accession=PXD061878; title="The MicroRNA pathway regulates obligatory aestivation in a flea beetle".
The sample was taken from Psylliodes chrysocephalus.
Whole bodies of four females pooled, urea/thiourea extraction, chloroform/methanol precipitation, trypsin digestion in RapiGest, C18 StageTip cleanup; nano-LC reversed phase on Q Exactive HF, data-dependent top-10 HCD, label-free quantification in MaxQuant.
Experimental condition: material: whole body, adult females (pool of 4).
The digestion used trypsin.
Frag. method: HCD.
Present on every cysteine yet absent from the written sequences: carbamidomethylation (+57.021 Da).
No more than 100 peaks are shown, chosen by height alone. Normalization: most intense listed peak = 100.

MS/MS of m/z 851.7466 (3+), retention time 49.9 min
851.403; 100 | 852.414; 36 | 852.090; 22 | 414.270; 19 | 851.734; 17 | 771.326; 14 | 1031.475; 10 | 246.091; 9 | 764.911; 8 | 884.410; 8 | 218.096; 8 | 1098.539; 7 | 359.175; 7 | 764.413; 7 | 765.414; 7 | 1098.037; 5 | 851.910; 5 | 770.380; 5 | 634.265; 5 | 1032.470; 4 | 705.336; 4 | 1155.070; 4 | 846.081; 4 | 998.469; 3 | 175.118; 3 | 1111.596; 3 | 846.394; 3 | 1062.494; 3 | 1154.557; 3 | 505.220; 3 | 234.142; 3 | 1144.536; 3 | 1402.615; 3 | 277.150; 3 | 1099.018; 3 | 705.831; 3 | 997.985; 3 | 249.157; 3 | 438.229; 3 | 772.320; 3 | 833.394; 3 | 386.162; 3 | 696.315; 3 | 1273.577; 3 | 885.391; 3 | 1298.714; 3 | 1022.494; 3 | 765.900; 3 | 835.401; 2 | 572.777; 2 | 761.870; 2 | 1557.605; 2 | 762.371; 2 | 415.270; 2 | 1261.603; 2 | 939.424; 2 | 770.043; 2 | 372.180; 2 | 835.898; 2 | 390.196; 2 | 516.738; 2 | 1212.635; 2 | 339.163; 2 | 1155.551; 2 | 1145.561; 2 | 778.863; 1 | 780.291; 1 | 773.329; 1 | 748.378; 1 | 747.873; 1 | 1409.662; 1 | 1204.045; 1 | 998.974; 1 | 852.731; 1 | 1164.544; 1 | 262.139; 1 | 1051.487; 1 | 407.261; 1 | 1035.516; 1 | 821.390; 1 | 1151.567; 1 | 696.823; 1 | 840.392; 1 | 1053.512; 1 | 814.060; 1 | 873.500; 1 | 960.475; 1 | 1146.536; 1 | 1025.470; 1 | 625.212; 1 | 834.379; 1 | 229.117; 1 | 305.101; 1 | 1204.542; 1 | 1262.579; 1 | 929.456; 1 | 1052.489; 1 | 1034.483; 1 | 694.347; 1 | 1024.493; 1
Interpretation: NMLAEHDKLVEEIFIHEDQDK
Reliability: confident
Mods: none
Elemental formula: C111H173N29O38S
Calculated monoisotopic mass: 2552.2217 Da
Intensity explained: 37%
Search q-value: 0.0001
Source protein: peptidylprolyl isomerase (PSYICH_LOCUS13181, A0A9P0D1L7)
Protein positions: 179-199
Measured neutral mass: 2552.218 Da
Annotated peaks: 262.139: y2 | 390.196: y3 | 505.220: y4 | 634.265: y5 | 771.326: y6 | 386.162: y6^2+ | 884.410: y7 | 1031.475: y8 | 1144.536: y9 | 572.777: y9^2+ | 1273.577: y10 | 1402.615: y11 | 929.456: y15^2+ | 997.985: y16^2+ | 1062.494: y17^2+ | 1098.037: y18^2+ | 1154.557: y19^2+ | 770.043: y19^3+ | 246.091: b2 | 359.175: b3 | 696.315: b6 | 939.424: b8 | 1151.567: b10 | 1409.662: b12 | 705.336: b12^2+ | 761.870: b13^2+ | 835.401: b14^2+ | 960.475: b16^2+ | 1146.536: b19^2+ | 1204.045: b20^2+ | 372.180: y3-H2O | 1053.512: y17-H2O^2+ | 1145.561: y19-H2O^2+ | 1034.483: b9-H2O | 218.096: a2 | 846.081: precursor-NH3^3+ | 851.734: precursor^3+ | 229.117: int(VE) | 705.831: b12^2+ iso1 | 762.371: b13^2+ iso1 | 770.380: y19^3+ iso1 | 835.898: b14^2+ iso1 | 1032.470: y8 iso1 | 1098.539: y18^2+ iso1 | 1204.542: b20^2+ iso1